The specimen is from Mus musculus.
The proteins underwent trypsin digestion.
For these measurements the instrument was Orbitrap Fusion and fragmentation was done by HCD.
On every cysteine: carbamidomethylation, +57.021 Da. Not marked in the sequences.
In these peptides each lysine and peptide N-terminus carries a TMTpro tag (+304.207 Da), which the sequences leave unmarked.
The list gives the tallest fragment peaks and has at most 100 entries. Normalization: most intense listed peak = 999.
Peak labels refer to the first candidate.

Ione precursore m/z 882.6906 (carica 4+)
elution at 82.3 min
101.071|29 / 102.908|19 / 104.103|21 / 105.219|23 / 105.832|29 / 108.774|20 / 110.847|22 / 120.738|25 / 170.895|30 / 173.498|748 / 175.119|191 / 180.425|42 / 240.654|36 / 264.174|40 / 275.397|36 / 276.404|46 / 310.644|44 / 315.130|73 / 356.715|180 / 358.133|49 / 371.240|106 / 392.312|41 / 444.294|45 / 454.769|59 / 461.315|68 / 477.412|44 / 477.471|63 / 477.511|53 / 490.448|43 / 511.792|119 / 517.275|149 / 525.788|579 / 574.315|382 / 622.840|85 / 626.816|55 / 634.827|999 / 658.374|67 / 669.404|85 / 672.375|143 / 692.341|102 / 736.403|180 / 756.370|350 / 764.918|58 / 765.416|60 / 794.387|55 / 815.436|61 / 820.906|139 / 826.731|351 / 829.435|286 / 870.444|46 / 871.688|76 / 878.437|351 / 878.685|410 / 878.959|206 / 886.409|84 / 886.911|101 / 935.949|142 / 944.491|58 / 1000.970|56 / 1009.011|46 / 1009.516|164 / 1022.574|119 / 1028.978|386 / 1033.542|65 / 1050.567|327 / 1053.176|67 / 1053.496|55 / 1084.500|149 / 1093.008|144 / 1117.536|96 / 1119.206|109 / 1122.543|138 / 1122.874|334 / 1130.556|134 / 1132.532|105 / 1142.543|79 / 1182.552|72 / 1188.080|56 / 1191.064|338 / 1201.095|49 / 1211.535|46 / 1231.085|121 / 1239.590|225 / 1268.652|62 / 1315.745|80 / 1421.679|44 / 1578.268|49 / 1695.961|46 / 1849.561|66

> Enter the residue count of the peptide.
30 residues long.

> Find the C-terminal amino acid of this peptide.
Arginine, i.e. R.

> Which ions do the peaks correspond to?
175.12	y1 +R
371.24	y3 +PV
264.17	y4²⁺ +R
356.72	y6²⁺ +QG
1268.65	y12
634.83	y12²⁺
692.34	y13²⁺ +D
756.37	y15²⁺ +GA
886.41	y17²⁺ +ME
935.95	y18²⁺ +V
1028.98	y20²⁺ +GE
1093.01	y21²⁺ +Q
1142.54	y22²⁺ +V
1191.06	y23²⁺ +P
794.39	y23³⁺
1239.59	y24²⁺ +P
826.73	y24³⁺
461.32	b1 +R
1050.57	b6
525.79	b6²⁺
574.32	b7²⁺ +P
622.84	b8²⁺ +P
672.38	b9²⁺ +V
736.40	b10²⁺ +Q
764.92	b11²⁺ +G
829.44	b12²⁺ +E
944.49	b14²⁺ +VM
1009.01	b15²⁺ +E
1130.56	b18²⁺ +GAD
1053.18	b27³⁺
1009.52	y10-NH3
1084.50	y21-NH3²⁺
1182.55	y23-NH3²⁺
1231.09	y24-NH3²⁺
669.40	b3-NH3
1033.54	b6-NH3
517.28	b6-NH3²⁺
1022.57	a6
878.44	parent-NH3⁴⁺
315.13	int. QGE
358.13	int. DNQ
101.07	imm(Q)
765.42	b11²⁺ iso1
878.69	parent-NH3⁴⁺ iso1
886.91	y17²⁺ iso1

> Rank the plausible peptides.
1) RPQYSNPPVQGEVMEGADNQGAGEQGRPVR (secure, 99%)

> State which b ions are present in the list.
b1, b6, b7, b8, b9, b10, b11, b12, b14, b15, b18 and b27.

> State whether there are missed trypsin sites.
No site was missed.